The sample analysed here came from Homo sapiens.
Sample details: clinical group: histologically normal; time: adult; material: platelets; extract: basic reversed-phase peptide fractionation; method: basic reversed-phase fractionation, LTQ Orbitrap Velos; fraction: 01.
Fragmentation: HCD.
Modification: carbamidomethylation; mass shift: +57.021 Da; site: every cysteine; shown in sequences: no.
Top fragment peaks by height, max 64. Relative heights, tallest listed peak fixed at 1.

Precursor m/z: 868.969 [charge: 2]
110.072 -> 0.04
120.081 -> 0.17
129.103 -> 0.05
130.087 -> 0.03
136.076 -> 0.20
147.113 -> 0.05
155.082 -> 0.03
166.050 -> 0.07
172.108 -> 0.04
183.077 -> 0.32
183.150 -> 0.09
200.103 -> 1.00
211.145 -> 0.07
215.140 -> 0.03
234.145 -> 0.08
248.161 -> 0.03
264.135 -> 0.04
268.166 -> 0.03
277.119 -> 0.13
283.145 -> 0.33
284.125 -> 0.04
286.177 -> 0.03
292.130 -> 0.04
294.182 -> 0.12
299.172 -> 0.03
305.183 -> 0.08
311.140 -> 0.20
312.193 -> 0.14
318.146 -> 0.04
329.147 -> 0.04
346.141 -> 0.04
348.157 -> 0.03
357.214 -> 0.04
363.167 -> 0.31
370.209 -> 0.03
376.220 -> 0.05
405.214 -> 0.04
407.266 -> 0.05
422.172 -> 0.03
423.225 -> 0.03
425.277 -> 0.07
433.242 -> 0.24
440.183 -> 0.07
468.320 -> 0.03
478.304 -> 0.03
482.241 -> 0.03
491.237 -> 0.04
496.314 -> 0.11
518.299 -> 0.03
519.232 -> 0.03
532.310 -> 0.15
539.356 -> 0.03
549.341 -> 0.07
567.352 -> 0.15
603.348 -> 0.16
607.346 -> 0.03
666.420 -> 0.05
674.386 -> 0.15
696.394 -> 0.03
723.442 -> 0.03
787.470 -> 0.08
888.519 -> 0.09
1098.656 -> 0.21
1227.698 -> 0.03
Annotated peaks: 200.103 b2, 283.145 int(YF-CO), 183.077 b2-NH3, 363.167 b3, 433.242 y5, 1098.656 y12, 136.076 Y immonium, 311.140 int(YF), 120.081 F immonium, 603.348 y7, 567.352 int(PLTLAA), 674.386 y8, 532.310 y6, 312.193 int(PLT), 277.119 int(FE), 294.182 int(PLT-H2O), 496.314 int(PLTLA), 888.519 y10, 183.150 int(PL-CO), 234.145 y2, 305.183 y3, 787.470 y9, 425.277 int(PLTL), 211.145 int(PL), 440.183 int(YFE), 147.113 y1, 129.103 y1-H2O, 376.220 y4, 346.141 b3-NH3, 357.214 int(TLAA), 172.108 a2, 264.135 int(QY-CO), 292.130 int(QY), 299.172 int(AAVG), 422.172 int(YFE-H2O), 286.177 int(TLA), 215.140 int(LT), 1227.698 y13, 130.087 y1-NH3, 268.166 int(TLA-H2O)
First choice: AQYFEPLTLAAVGAASK
Est. probability: 99%
Calculated mass: 1735.9145 Da
Bonds covered: 14 of 16
Species: Homo sapiens
Observed mass: 1735.923 Da